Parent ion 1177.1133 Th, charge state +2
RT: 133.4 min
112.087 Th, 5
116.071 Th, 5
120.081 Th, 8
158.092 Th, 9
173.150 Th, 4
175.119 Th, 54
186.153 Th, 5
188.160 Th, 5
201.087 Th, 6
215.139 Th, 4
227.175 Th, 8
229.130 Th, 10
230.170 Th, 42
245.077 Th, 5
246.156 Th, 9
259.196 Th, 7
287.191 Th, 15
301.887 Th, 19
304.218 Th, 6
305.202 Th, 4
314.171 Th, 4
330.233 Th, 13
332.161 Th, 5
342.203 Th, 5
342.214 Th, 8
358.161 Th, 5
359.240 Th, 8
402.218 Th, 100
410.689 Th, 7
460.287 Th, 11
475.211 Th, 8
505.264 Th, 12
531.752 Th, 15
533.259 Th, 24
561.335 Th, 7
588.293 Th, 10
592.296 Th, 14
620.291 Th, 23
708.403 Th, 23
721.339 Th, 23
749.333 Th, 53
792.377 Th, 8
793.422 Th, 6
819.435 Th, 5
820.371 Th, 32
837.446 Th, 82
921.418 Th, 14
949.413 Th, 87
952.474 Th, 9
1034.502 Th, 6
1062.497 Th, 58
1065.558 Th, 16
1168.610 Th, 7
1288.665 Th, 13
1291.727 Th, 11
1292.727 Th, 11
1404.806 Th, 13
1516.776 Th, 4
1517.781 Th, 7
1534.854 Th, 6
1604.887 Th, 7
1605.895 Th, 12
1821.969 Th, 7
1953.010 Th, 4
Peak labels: y(1) at 175.119; y(2) at 246.156; y(3) at 359.240; y(4) at 460.287; y(5) at 561.335; y(6) at 708.403; y(7) at 837.446; y(8) at 952.474; y(9) at 1065.558; y(11) at 1291.727; y(12) at 1404.806; y(14) at 1604.887; b(1) at 287.191; b(2) at 402.218; b(3) at 533.259; b(4) at 620.291; b(5) at 749.333; b(6) at 820.371; b(7) at 949.413; b(8) at 1062.497; b(10) at 1288.665; b(12) at 1516.776; y(1)-17 at 158.092; y(2)-17 at 229.130; y(3)-17 at 342.214; y(7)-18 at 819.435; a(1) at 259.196; a(3) at 505.264; a(4) at 592.296; a(5) at 721.339; a(6) at 792.377; a(7) at 921.418; a(8) at 1034.502; internal EA at 201.087; internal TL at 215.139; internal LL at 227.175; internal DE at 245.077; internal AEL at 314.171; internal ILD at 342.203; internal LDE at 358.161; Imm-R-17 at 112.087; Imm-F at 120.081; whole tag at 230.170; y(11) isotope at 1292.727; b(12) isotope at 1517.781; y(14) isotope at 1605.895
Ranked matches: {"[TMT6plex]-GDMSEAELLILDEFTTLAR": "confident, 99%"}
Mass error: +1.5 ppm | Matched intensity: 87% | Bond coverage: 17 of 18 | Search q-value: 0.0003 | Protein match: Ryanodine receptor 2 (Ryr2, E9Q401) | Position in protein: 3345-3363 | Protein's organism: Mus musculus | Neutral mass: 2352.212 Da | Stretches of unproven order: none

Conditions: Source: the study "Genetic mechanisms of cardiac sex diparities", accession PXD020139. The sample was prepared from Mus musculus. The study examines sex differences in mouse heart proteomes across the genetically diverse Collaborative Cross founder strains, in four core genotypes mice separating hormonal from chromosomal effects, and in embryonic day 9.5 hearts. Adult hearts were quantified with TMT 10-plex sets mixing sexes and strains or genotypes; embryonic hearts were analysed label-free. Hearts lysed with or without subcellular fractionation, reduced (TCEP), alkylated (CAM), methanol/chloroform precipitated, trypsin digested, TMT 10-plex labelled (adult) or label-free (e9.5), StageTip or high-pH reversed-phase fractionated into 10 fractions, LC-MS/MS on Q Exactive HF. The digest was prepared with trypsin. Acquired on Q Exactive HF with HCD.